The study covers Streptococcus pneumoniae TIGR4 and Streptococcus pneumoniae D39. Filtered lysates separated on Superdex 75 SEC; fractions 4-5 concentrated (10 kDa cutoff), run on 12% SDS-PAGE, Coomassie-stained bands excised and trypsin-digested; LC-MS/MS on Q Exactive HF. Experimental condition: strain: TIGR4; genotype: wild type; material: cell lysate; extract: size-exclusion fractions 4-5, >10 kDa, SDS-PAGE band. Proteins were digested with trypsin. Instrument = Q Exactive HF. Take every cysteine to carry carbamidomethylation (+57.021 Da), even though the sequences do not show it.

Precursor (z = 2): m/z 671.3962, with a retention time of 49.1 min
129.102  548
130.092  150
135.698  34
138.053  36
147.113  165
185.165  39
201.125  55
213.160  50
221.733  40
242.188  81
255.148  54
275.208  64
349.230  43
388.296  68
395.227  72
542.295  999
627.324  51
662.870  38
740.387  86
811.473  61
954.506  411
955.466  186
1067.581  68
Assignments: 129.102 y1-H2O; 147.113 y1; 275.208 y2; 349.230 y6-H2O(2+); 388.296 y3; 627.324 b5; 954.506 b8; 1067.581 b9
ID: RINENLVDLKK - 0.90
Modifications: none
Precursor error: +0.2 ppm
Matched intensity: 42%
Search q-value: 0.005
Protein match: 4-alpha-glucanotransferase (malQ, P0A3Q0)
Measured neutral mass: 1340.778 Da